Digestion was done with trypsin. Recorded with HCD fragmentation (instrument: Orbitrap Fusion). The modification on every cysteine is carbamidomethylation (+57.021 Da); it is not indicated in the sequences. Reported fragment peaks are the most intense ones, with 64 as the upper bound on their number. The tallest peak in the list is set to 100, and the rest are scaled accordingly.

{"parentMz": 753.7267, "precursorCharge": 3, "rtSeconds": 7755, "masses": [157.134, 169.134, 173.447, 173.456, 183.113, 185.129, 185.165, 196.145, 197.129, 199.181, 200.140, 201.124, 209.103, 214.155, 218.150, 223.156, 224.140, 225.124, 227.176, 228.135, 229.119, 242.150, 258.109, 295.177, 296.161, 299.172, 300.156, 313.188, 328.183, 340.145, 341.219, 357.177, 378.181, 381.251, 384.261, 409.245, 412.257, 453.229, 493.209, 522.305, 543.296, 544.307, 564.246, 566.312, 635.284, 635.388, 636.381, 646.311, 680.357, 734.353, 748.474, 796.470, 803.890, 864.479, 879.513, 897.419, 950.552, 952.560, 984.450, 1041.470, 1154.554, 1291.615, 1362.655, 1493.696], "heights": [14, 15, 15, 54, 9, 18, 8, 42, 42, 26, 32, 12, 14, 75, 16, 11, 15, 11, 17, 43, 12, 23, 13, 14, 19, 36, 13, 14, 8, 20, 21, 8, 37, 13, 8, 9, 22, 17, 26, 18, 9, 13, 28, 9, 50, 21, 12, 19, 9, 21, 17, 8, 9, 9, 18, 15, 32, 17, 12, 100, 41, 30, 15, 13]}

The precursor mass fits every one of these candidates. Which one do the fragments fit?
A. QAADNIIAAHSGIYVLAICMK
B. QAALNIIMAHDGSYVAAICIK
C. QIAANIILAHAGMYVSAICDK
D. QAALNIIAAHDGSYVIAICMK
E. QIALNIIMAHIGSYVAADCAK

Answer: E
Ion types: b and y; matched: 0 for A, 0 for B, 2 for C, 0 for D and 17 for E.

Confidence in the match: 99%
Marked peaks:
1041.470,y10
214.155,a2
635.284,y6
228.135,int. LN
1154.554,y11
378.181,y3
299.172,int. ALN
950.552,b9-H2O
200.140,y2-H2O
1291.615,y12
564.246,y5
493.209,y4
199.181,int. II-CO
242.150,b2
412.257,int. IALN
734.353,y7
635.388,b6-H2O
341.219,int. LNI
340.145,int. MAH
296.161,b3-NH3
646.311,y12++
879.513,b8-H2O
522.305,b5-H2O
185.129,int. IA
453.229,int. IMAH
748.474,b7-H2O
227.176,int. II
218.150,y2
224.140,b2-H2O
1362.655,y13
897.419,y8
295.177,b3-H2O
313.188,b3
209.103,int. AH
157.134,int. IA-CO
258.109,int. AAD
544.307,b10-H2O++
1493.696,y14
984.450,y9
201.124,y2-NH3
225.124,b2-NH3
803.890,y15++
409.245,b4-NH3
357.177,int. VAAD